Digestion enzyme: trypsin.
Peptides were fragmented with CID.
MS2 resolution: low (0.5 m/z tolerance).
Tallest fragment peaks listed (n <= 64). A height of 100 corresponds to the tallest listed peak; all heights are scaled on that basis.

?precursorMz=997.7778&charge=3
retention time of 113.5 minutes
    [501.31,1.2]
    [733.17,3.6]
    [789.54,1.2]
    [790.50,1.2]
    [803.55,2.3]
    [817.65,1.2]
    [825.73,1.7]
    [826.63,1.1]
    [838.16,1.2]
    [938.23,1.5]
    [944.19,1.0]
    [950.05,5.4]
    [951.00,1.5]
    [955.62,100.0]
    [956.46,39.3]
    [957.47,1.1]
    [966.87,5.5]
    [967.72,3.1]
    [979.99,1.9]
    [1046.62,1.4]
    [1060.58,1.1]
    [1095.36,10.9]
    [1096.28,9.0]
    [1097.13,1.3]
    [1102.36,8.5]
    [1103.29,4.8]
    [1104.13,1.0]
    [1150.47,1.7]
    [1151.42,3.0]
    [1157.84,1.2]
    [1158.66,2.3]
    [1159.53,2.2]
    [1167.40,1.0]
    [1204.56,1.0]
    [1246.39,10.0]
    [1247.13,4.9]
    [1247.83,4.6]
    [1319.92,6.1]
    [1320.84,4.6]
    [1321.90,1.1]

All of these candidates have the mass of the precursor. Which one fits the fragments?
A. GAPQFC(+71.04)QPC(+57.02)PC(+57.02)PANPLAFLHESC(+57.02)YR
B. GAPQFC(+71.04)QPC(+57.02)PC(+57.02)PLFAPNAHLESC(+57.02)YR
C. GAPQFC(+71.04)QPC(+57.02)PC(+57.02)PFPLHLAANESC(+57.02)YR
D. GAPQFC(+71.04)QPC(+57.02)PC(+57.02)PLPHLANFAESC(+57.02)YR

D, which is GAPQFC(+71.04)QPC(+57.02)PC(+57.02)PLPHLANFAESC(+57.02)YR. Series b and y, matched ions: 13 for A, 14 for B, 13 for C and 16 for D.

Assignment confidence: strong
Peak labels: {"733.17": "y12²⁺", "966.87": "y16²⁺", "1246.39": "y20²⁺", "1319.92": "y21²⁺", "1247.83": "b22²⁺", "1095.36": "y18²⁺ or b19-H2O²⁺"}